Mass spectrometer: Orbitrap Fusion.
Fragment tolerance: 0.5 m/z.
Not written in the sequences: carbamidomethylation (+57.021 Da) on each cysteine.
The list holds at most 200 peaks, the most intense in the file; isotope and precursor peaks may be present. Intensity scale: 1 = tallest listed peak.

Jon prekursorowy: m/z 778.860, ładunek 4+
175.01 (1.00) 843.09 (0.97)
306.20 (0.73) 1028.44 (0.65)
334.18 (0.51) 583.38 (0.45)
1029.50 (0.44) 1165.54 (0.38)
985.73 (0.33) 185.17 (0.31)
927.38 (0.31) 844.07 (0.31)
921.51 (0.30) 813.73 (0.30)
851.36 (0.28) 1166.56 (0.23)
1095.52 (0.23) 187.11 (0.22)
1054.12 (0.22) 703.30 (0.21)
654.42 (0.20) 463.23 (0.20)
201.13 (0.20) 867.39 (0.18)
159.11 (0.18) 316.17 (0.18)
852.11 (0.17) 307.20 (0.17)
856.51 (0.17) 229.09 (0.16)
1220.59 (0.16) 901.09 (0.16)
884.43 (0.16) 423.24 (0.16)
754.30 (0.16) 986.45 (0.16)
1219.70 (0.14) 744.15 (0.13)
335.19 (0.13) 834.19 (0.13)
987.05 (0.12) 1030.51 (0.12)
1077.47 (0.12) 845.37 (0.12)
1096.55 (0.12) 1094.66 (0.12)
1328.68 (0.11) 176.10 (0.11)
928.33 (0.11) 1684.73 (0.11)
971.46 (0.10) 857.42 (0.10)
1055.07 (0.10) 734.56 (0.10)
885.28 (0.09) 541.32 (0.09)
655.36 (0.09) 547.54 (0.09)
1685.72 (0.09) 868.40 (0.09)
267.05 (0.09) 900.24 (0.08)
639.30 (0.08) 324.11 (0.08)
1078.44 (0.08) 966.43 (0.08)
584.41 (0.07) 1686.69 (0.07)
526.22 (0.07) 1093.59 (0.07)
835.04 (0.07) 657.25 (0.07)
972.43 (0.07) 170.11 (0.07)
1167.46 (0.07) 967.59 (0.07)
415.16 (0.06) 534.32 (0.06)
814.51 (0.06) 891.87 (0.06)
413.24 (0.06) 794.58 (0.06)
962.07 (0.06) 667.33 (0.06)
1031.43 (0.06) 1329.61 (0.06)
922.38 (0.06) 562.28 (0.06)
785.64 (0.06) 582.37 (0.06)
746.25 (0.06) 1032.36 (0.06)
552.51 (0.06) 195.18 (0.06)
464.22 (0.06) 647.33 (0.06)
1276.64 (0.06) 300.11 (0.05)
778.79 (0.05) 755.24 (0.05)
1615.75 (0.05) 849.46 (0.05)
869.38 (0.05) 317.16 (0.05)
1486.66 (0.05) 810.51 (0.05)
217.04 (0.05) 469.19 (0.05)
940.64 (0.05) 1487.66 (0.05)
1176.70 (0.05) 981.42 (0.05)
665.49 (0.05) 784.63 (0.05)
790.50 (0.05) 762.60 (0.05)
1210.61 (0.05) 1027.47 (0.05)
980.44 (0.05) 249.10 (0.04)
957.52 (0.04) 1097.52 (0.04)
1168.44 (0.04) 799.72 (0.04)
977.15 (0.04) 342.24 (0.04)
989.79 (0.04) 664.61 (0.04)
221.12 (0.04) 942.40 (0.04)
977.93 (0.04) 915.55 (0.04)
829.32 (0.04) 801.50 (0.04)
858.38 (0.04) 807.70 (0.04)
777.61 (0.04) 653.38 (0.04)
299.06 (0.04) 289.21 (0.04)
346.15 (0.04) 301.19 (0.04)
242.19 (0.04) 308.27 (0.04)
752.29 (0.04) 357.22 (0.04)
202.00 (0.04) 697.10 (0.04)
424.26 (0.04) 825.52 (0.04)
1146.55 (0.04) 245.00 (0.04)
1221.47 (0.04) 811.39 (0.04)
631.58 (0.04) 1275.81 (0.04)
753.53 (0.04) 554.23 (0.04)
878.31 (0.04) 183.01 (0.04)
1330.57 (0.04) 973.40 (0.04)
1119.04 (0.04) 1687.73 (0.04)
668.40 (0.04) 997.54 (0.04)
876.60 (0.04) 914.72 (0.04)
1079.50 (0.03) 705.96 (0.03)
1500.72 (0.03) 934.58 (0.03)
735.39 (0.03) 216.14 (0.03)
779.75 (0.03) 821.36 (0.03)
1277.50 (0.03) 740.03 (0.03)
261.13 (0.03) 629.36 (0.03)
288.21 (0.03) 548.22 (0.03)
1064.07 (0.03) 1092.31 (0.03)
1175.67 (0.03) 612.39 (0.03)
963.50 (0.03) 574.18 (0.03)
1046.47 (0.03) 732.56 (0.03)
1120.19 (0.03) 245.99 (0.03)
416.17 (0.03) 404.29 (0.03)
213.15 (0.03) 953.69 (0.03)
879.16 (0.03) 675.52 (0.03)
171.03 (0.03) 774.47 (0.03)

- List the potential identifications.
  FWEVISDEHGIDPTGTYHGDSDLQLDR(+10)
Est. probability: 99%

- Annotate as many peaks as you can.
  imm. W 159.11
y1 185.17
y2 300.11
a2 306.20
b2-H2O 316.17
b2 334.18
y3 413.24
b3 463.23
b3 isotope 464.22
y4 541.32
b4 562.28
y10(2+) 583.38
y5 654.42
y5 isotope 655.36
y19(3+) 703.30
y13(2+) 744.15
b13-H2O(2+) 754.30
y22(3+) or b14(2+) 813.73
y15(2+) 843.09
y23(3+) 851.36
y7 856.51
y7 isotope 857.42
y16(2+) 900.24
y25(3+) 927.38
y8 971.46
y8 isotope 972.43
y18(2+) 985.73
y9 1028.44
y9 isotope 1029.50
y19(2+) 1054.12
y10 1165.54
y10 isotope 1166.56
y22(2+) 1219.70
y11 1328.68
y11 isotope 1329.61
y13 1486.66
y13 isotope 1487.66
y15 1684.73
y15 isotope 1685.72